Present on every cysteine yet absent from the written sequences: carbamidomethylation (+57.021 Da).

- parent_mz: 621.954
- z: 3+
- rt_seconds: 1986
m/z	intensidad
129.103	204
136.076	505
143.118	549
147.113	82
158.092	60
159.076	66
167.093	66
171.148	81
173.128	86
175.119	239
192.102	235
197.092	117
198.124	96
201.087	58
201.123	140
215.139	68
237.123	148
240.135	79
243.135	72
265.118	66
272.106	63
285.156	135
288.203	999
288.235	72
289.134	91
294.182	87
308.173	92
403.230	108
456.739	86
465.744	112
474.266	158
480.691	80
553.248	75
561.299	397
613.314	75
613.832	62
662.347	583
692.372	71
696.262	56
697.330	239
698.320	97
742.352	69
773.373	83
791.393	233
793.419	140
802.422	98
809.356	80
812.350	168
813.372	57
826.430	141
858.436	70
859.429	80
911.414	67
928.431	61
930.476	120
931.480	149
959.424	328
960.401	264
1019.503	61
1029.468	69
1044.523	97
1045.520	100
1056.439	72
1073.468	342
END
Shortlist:
  YTCKYEDLETSADLR 0.99
Modified residues: only the fixed ones
Monoisotopic mass: 1862.8356 Da
Explained intensity: 46%
Cleavages seen: 11 of 14
From protein: Titin (A0A480SN35)
Residues: 4281-4295
Protein's organism: Sus scrofa
Neutral mass: 1862.840 Da
Residues whose order the peaks leave open: Y1-T2, C3-K4, Y5-E6
Labelled peaks: {"136.076": "imm. Y", "158.092": "y1-NH3", "159.076": "int. SA", "175.119": "y1", "215.139": "int. LE-CO", "237.123": "a2", "243.135": "int. LE", "265.118": "b2", "288.203": "y2", "289.134": "int. CK", "403.230": "y3", "474.266": "y4", "480.691": "b7 2+", "553.248": "b4", "561.299": "y5", "662.347": "y6", "773.373": "y7-H2O", "791.393": "y7", "1019.503": "y9", "1056.439": "b8-NH3", "1073.468": "b8"}

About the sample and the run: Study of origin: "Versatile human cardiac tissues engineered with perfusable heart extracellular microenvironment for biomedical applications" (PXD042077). Species of origin: Sus scrofa domesticus. Sample conditions: material: decellularized heart extracellular matrix hydrogel. Digestion: trypsin. Recorded with HCD fragmentation (instrument: Q Exactive HF).